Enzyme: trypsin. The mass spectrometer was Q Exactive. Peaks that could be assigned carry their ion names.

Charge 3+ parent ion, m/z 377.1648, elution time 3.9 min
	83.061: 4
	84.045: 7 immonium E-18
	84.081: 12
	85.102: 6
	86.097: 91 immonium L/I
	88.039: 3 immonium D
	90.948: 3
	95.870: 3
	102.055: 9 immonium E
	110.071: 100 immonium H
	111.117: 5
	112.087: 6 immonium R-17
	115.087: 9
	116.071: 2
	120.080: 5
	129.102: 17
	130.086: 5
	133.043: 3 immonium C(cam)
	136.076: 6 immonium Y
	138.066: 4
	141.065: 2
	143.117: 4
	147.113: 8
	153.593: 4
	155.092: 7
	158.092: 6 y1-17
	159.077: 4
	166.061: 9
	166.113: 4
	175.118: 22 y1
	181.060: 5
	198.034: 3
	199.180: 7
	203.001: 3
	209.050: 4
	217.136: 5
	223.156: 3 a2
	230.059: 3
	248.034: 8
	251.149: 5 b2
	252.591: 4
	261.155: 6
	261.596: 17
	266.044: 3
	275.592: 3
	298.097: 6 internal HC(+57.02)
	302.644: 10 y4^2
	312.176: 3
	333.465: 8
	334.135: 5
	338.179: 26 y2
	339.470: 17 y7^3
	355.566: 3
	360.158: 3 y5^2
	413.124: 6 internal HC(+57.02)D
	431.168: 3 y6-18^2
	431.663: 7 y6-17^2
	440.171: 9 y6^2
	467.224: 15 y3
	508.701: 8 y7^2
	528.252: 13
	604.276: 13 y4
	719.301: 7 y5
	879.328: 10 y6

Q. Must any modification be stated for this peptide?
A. Yes; carbamidomethylation on C3.

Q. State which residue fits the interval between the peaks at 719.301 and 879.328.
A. The residue matching the gap of 160.027 is cysteine (C) with carbamidomethylation, residue mass 160.031.

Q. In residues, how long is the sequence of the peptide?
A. Its length is 8 residues.

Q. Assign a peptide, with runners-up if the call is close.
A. IHC(+57.02)DHEYR
Confidence: very high
Lower-ranked matches: -